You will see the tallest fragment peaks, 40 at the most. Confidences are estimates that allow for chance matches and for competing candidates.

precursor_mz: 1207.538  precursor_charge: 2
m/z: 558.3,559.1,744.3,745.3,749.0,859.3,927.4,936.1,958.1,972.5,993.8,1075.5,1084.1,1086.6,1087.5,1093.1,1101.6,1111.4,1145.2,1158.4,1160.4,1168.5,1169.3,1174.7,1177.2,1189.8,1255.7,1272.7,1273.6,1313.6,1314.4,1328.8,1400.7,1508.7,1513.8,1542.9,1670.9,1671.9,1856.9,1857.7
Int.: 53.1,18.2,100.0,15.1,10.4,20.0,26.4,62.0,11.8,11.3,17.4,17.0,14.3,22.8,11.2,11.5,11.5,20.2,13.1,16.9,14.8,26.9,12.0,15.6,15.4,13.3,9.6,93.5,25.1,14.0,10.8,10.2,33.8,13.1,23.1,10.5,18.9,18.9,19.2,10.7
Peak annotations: {"558.3": "y5", "744.3": "y7 +AD", "859.3": "y8 +D", "972.5": "y9 +I", "1086.6": "y10 +N", "1272.7": "y12 +GE", "1400.7": "y13 +K", "1513.8": "y14 +I", "936.1": "y18^2", "993.8": "y19^2 +D", "1670.9": "b16", "1856.9": "b18 +AD", "1255.7": "y12-17", "745.3": "y7 M+1", "1087.5": "y10 M+1", "1273.6": "y12 M+1", "1671.9": "b16 M+1"}
Sequences that fit: {"S[+27.9949]EAIDGNGEIKGENIDADNDGPR": 0.25, "[+27.9949]-SEAIDGNGEIKGENIDADNDGPR": 0.15}
These differ only in where the modification sits.
Measured neutral mass: 2413.061 Da

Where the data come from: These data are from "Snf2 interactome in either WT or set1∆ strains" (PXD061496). Source organism: Saccharomyces cerevisiae. Experimental condition: material: Snf2-GFP affinity purification; extract: GFP nanobody pull-down, in-gel trypsin digest. The sample was digested using trypsin. The peptides were measured on Orbitrap Fusion. Fragment tolerance: 0.5 m/z.